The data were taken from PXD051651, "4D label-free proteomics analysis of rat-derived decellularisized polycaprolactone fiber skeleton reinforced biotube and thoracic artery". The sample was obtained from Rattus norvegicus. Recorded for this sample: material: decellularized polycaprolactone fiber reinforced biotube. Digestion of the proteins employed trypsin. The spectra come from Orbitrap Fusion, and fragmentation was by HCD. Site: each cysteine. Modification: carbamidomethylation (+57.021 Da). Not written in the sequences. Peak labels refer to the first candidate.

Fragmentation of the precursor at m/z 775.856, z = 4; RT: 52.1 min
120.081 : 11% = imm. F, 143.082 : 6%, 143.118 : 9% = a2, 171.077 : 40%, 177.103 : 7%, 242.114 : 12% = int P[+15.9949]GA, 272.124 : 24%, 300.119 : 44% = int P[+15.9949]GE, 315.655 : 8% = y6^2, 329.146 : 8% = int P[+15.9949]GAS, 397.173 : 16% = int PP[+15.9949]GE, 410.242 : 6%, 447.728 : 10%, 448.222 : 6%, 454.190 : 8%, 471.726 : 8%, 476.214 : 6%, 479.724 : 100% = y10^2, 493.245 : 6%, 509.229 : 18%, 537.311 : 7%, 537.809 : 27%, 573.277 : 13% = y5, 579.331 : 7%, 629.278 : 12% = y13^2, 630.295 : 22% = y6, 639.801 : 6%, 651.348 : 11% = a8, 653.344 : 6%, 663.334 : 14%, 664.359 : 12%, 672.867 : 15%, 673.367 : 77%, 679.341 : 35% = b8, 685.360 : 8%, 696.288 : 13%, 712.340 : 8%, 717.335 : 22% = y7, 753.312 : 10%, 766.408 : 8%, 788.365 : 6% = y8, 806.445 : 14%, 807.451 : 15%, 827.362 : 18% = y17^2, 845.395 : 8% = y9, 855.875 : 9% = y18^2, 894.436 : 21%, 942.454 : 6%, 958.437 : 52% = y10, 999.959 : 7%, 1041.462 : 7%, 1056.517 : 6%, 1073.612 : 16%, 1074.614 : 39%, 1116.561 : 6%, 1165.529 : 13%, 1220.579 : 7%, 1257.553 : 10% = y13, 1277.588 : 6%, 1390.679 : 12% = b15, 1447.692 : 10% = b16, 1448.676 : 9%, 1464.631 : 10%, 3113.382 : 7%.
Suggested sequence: GLP[+15.9949]GP[+15.9949]PGAPGPQGFQGPP[+15.9949]GEP[+15.9949]GEP[+15.9949]GASGP[+15.9949]MGPR (very weak, 15%); GLP[+15.9949]GPP[+15.9949]GAPGPQGFQGP[+15.9949]PGEP[+15.9949]GEP[+15.9949]GASGP[+15.9949]MGPR (very weak, 15%)
Precursor neutral mass: 3099.395 Da